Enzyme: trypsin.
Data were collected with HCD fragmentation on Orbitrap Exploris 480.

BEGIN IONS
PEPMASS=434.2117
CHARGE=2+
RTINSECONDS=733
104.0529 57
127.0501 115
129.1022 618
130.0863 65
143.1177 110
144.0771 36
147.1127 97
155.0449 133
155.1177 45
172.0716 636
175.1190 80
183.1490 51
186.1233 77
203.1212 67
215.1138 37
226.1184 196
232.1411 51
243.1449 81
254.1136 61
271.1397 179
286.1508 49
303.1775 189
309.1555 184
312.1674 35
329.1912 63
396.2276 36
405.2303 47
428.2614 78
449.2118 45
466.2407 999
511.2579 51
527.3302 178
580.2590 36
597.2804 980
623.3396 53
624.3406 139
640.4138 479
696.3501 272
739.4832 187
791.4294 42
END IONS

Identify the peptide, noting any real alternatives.
GNVMYAGR - 99%

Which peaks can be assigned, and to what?
104.0529 [immonium M], 144.0771 [a2+], 155.0449 [b2-NH3+], 172.0716 [b2+], 175.1190 [y1+], 215.1138 [y2-NH3+], 232.1411 [y2+], 243.1449 [a3+], 254.1136 [b3-NH3+], 271.1397 [b3+], 286.1508 [y3-NH3+], 303.1775 [y3+], 449.2118 [y4-NH3+], 466.2407 [y4+], 580.2590 [y5-NH3+], 597.2804 [y5+], 696.3501 [y6+]
Likely also present: KVIVVPGR (2+), giving 329.1912 [y3+], 428.2614 [y4+], 527.3302 [y5+], 640.4138 [y6+], 739.4832 [y7+]